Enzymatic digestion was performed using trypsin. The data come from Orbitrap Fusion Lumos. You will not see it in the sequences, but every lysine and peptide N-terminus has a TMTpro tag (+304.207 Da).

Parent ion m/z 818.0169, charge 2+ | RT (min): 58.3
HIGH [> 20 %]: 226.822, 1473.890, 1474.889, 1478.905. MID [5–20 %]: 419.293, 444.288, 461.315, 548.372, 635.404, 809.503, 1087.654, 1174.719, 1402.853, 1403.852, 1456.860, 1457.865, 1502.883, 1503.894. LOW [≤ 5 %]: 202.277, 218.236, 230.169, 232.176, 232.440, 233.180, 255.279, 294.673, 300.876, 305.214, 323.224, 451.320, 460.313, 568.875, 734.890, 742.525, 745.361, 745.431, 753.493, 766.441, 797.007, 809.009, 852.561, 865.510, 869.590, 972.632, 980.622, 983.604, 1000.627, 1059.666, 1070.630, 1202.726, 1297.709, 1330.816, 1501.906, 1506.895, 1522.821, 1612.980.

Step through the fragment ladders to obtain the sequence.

The precursor, m/z 818.0169 with charge state 2+, has neutral mass 1634.019 Da.

Starting from water plus a proton (19.018), the y series reads from the C-terminus:
y1 451.320: +432.302 = K(+304.21)
y2 548.372: +97.052 = P
y3 635.404: +87.032 = S
y4 766.441: +131.037 = M
y5 865.510: +99.069 = V
y 1174.719: +309.209 = residues left unassigned
Difference between MH+ and the last y ion: 460.31 = R with the terminal +304.21

b ladder from the N-terminus, baseline proton = 1.007:
b1 461.315: +460.308 = R with the terminal +304.21
b 869.590: +408.275 = residues left unassigned
b 1000.627: +131.037 = M
b 1087.654: +87.027 = S
Mass difference, last b ion to MH+ minus H2O: 529.36 = a mass that would fit K(+304.21) + P

Putting the steps together: R<309.209>VMSPK. This is not a full sequence.

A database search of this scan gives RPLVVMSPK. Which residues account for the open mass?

Gap 309.209 -> PLV (309.205)
Peptide mass: 1634.020 Da (calculated).

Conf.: 0.99
Annotated peaks: y1 451.32 | y2 548.37 | y3 635.40 | y4 766.44 | y5 865.51 | y8 1174.72 | b1 461.32 | b5 869.59 | b6 1000.63 | b7 1087.65 | b4-NH3 753.49 | b5-NH3 852.56 | b6-NH3 983.60 | b7-NH3 1070.63 | a6 972.63 | a7 1059.67 | precursor-H2O++ 809.01 | precursor-NH3++ 809.50 | cleaved tag 305.21